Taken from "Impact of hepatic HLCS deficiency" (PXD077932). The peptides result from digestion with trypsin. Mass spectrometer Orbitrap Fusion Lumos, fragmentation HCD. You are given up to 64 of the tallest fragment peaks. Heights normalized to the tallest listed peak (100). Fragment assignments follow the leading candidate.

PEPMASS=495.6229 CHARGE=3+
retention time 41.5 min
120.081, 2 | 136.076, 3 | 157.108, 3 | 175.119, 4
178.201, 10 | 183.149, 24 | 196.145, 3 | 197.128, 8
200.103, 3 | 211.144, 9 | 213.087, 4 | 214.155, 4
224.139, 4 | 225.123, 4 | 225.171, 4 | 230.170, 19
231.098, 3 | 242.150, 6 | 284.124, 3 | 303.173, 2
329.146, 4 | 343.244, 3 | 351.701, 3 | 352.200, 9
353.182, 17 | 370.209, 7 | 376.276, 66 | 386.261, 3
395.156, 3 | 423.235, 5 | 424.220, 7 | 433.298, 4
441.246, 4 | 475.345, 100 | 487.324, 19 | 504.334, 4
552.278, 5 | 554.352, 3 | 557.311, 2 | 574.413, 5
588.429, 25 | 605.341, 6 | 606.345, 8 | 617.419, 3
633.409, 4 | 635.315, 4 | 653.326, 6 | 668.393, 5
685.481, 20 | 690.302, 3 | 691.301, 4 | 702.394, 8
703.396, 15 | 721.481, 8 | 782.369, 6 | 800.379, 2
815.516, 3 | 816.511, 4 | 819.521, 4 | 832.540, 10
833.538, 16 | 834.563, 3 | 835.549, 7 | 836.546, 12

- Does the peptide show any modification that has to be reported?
  Yes. Modification entry: a TMT 6/10/11-plex tag on K11.

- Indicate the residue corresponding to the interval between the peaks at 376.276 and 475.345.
  With a residue mass of 99.068, valine (V) matches the gap of 99.069.

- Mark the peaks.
  376.28,y1 +K[TMT6plex]
475.35,y2 +V
588.43,y3 +I
685.48,y4 +P
343.24,y4++
242.15,b2 +QL
370.21,b3 +Q
441.25,b4 +A
800.38,b7 +ETE
224.14,b2-H2O
225.12,b2-NH3
352.20,b3-H2O
353.18,b3-NH3
423.24,b4-H2O
424.22,b4-NH3
552.28,b5-H2O
653.33,b6-H2O
782.37,b7-H2O
214.16,a2
183.15,int PI-CO
200.10,int QA
211.14,int PI
213.09,int ET-H2O
231.10,int ET
329.15,int QAE
230.17,intact tag

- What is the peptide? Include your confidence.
  QLQAETEPIVK[TMT6plex] (confidence 99%)

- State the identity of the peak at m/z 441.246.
  The annotation at m/z 441.246 is b4, which stands for the first 4 residues (QLQA), charge 1+.

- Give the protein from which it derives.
  Eukaryotic translation initiation factor 3 subunit E (Eif3e, P60229), residues 83 to 93.